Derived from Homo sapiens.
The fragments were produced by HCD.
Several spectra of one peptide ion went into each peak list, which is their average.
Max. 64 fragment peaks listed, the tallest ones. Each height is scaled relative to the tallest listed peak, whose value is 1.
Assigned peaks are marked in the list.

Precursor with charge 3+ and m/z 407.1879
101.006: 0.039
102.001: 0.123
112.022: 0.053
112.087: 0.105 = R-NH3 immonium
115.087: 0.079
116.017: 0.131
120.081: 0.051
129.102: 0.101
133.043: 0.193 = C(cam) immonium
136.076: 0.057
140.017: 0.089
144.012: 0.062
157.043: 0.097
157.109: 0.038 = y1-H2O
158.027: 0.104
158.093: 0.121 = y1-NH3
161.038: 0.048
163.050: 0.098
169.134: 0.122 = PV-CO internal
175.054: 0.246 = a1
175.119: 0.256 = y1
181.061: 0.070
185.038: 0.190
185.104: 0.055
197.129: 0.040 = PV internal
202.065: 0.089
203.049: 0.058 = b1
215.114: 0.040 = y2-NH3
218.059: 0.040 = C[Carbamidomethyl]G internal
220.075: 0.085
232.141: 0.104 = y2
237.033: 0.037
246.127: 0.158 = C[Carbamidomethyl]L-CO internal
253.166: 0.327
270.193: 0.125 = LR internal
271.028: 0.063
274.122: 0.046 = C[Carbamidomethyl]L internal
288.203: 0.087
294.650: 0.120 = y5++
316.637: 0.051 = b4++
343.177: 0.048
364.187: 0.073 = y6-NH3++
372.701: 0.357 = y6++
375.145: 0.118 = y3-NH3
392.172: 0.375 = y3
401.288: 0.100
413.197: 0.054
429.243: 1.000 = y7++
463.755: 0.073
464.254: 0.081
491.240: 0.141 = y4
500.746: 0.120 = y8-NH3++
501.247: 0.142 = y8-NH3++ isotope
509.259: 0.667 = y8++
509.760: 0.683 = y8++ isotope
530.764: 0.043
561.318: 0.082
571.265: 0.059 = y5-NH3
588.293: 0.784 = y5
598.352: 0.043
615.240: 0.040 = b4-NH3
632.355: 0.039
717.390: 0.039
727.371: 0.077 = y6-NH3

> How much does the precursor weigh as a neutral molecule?
A neutral mass of 1218.542 Da follows from (m/z − 1.00728) × 3.

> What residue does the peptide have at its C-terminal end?
Arginine, i.e. R.

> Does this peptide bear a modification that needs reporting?
Yes, it carries acetylation on the N-terminus, carbamidomethylation on C1, carbamidomethylation on C2 and carbamidomethylation on C7.

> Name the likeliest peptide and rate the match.
[Acetyl]-C[Carbamidomethyl]C[Carbamidomethyl]LRPVC[Carbamidomethyl]GR
Posterior probability: 99%

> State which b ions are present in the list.
b1 and b4.

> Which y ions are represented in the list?
y1, y2, y3, y4, y5, y6, y7 and y8.

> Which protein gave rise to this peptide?
Keratin-associated protein 4-6 (KRTAP4-6, Q9BYQ5), residues 169 to 177; it is shared, with other genes numbering 5.

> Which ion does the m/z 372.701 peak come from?
That's y6++ at m/z 372.701, in other words the last 6 residues (RPVCGR), charge 2+.